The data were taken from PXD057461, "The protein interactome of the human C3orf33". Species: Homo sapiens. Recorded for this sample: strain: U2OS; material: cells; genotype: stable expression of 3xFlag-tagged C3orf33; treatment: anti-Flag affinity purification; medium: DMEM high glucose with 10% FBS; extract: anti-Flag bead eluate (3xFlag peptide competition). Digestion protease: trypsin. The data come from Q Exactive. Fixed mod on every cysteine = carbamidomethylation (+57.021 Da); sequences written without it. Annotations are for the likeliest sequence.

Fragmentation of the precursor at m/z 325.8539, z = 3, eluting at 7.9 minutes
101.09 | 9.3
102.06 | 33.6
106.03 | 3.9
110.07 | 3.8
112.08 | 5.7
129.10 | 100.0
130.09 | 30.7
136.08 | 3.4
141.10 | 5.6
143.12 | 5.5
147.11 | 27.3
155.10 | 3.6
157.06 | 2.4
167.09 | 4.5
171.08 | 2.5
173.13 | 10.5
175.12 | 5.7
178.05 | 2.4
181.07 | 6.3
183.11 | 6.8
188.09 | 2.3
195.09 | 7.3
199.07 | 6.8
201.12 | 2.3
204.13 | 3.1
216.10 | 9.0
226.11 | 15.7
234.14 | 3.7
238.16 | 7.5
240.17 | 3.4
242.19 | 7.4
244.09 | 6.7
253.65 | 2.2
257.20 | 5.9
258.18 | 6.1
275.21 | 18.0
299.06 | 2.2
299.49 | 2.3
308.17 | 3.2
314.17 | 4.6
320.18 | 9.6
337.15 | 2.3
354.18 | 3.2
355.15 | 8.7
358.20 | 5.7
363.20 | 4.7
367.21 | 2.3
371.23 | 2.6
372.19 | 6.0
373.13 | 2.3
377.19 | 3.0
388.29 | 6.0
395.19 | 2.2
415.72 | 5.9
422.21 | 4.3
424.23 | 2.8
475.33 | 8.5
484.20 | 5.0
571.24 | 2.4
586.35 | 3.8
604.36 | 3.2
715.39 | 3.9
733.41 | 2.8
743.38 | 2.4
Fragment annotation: 147.11: y1 +K, 275.21: y2 +K, 388.29: y3 +L, 475.33: y4 +S, 238.16: y4++, 604.36: y5 +E, 733.41: y6 +E, 367.21: y6++, 424.23: y7++ +N, 372.19: b3 +KNE, 129.10: y1-H2O, 257.20: y2-H2O, 258.18: y2-NH3, 586.35: y5-H2O, 715.39: y6-H2O, 358.20: y6-H2O++, 415.72: y7-NH3++, 354.18: b3-H2O, 484.20: b4-NH3, 571.24: b5-NH3, 320.18: p-NH3+++, 373.13: internal NEE, 102.06: Imm-E
Best match: KNEESLKK - 99%
Mods: none
Mass error: +0.2 ppm
Intensity explained: 55%
Source protein: Transforming acidic coiled-coil-containing protein 3 (TACC3, Q9Y6A5)
Residues: 741-748
Measured neutral mass: 974.540 Da